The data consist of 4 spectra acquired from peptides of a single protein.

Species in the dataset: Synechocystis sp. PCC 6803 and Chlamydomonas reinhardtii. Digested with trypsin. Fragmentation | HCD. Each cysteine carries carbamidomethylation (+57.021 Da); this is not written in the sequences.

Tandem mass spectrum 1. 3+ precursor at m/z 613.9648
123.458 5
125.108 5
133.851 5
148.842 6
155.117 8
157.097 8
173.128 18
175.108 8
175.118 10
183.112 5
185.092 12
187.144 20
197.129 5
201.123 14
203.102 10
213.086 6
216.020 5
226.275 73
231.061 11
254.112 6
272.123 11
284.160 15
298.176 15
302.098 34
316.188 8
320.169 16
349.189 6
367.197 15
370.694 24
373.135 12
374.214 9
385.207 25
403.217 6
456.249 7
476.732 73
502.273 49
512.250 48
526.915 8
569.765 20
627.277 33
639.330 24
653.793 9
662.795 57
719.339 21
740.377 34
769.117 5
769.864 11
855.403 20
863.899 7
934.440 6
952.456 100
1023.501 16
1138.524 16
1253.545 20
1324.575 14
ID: LSTTLADDAPDTHGAAQR
Chance of being right: 99%
Peak annotations: 952.456 is y9 | 476.732 is y9++ | 662.795 is y13++ | 502.273 is y5 | 512.250 is y10++ | 302.098 is ADD internal | 740.377 is y7 | 627.277 is y12++ | 385.207 is b4-H2O | 370.694 is y7++ | 639.330 is y6 | 719.339 is y14++ | 855.403 is y8 | 1253.545 is y12 | 569.765 is y11++ | 173.128 is a2 | 320.169 is y6++ | 1023.501 is y10 | 1138.524 is y11 | 284.160 is b3-H2O | 298.176 is TTL-H2O internal | 201.123 is b2 | 1324.575 is y13 | 373.135 is ADDA internal | 185.092 is PD-CO internal | 769.864 is y15++ | 231.061 is DD internal | 203.102 is TT internal | 175.118 is y1 | 653.793 is y13-H2O++ | 374.214 is y3 | 175.108 is TT-CO internal | 316.188 is TTL internal | 863.899 is y17++ | 934.440 is y9-H2O | 213.086 is PD internal | 403.217 is b4 | 183.112 is b2-H2O

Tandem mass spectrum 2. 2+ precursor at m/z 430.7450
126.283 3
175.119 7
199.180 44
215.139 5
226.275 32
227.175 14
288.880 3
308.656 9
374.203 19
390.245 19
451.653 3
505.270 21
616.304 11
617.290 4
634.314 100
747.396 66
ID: ILEDSKR
Chance of being right: 99%
Peak annotations: 634.314 is y5 | 747.396 is y6 | 199.180 is a2 | 505.270 is y4 | 390.245 is y3 | 374.203 is y6++ | 227.175 is b2 | 616.304 is y5-H2O | 308.656 is y5-H2O++ | 175.119 is y1 | 617.290 is y5-NH3

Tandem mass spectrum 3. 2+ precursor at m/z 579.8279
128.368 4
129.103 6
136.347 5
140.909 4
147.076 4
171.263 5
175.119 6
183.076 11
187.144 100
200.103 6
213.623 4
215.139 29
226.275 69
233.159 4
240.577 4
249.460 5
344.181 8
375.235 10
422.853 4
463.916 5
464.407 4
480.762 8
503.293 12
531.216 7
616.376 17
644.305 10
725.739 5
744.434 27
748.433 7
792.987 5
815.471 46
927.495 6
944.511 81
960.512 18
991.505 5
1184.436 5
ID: TLEAQLQSLR
Chance of being right: 99%
Peak annotations: 187.144 is a2 | 944.511 is y8 | 815.471 is y7 | 215.139 is b2 | 744.434 is y6 | 616.376 is y5 | 503.293 is y4 | 375.235 is y3 | 344.181 is b3 | 927.495 is y8-NH3 | 175.119 is y1 | 200.103 is AQ internal

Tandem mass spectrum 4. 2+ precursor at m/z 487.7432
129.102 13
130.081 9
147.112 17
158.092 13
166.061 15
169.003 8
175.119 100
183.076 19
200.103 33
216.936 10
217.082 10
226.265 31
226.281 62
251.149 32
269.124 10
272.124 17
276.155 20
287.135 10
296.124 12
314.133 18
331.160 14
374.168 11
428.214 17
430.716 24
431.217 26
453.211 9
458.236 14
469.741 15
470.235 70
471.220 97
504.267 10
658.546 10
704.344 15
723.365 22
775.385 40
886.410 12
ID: AQAAEIDEK
Chance of being right: 98%
Peak annotations: 471.220 is b5 | 775.385 is y7 | 200.103 is b2 | 276.155 is y2 | 183.076 is b2-NH3 | 272.124 is AAE internal | 147.112 is y1 | 704.344 is y6 | 129.102 is y1-H2O | 886.410 is y8-NH3 | 504.267 is y4 | 453.211 is b5-H2O

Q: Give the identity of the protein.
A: Uncharacterized protein (CHLRE_01g001100v5, A0A2K3E4N7, Chlamydomonas reinhardtii).

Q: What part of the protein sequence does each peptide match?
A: LSTTLADDAPDTHGAAQR (170-187), TLEAQLQSLR (345-354), AQAAEIDEK (355-363), ILEDSKR (483-489).

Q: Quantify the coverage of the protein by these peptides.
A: 6% coverage, from 44 of 681 residues.